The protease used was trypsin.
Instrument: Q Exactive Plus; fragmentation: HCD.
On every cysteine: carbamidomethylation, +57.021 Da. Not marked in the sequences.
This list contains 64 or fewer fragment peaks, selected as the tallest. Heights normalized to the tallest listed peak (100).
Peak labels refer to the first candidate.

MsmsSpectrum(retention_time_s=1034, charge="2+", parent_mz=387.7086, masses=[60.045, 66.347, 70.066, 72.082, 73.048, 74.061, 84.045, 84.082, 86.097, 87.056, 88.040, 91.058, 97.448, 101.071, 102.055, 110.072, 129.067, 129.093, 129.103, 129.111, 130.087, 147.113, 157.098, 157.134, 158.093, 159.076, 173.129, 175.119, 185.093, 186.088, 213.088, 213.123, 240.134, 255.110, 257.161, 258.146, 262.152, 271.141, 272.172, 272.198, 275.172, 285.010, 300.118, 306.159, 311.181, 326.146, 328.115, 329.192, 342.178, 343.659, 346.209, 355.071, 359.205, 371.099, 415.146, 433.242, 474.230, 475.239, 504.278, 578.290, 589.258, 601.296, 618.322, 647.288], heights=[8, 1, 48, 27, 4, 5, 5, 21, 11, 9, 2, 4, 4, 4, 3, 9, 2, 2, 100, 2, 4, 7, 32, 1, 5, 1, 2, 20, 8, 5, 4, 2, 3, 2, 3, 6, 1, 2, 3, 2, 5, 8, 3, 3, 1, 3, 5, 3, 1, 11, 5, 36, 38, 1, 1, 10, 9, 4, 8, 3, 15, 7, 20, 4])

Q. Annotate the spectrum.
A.
| m/z | ion |
|---|---|
| 147.11 | y1 |
| 275.17 | y2 |
| 346.21 | y3 |
| 433.24 | y4 |
| 504.28 | y5 |
| 618.32 | y6 |
| 157.10 | b2 |
| 271.14 | b3 |
| 342.18 | b4 |
| 130.09 | y1-17 |
| 257.16 | y2-18 |
| 258.15 | y2-17 |
| 601.30 | y6-17 |
| 129.10 | a2 |
| 158.09 | internal-NA-28 |
| 159.08 | internal-AS |
| 186.09 | internal-NA |
| 60.05 | imm. S |
| 72.08 | imm. V |
| 84.05 | imm. Q-17 |
| 84.08 | imm. K-17 |
| 87.06 | imm. N |
| 101.07 | imm. Q |

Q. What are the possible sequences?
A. GVNASAQK
Est. probability: 99%

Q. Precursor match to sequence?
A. The calculated m/z comes out at 387.7089, for an error of -0.7 ppm.

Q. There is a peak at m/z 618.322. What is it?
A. Ion: y6. m/z: 618.322. Corresponds to the last 6 residues (NASAQK), charge 1+.

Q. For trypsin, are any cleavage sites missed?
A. No, none.

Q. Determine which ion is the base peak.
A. m/z 129.103 corresponds to a2, i.e. the first 2 residues (GV), charge 1+, minus CO.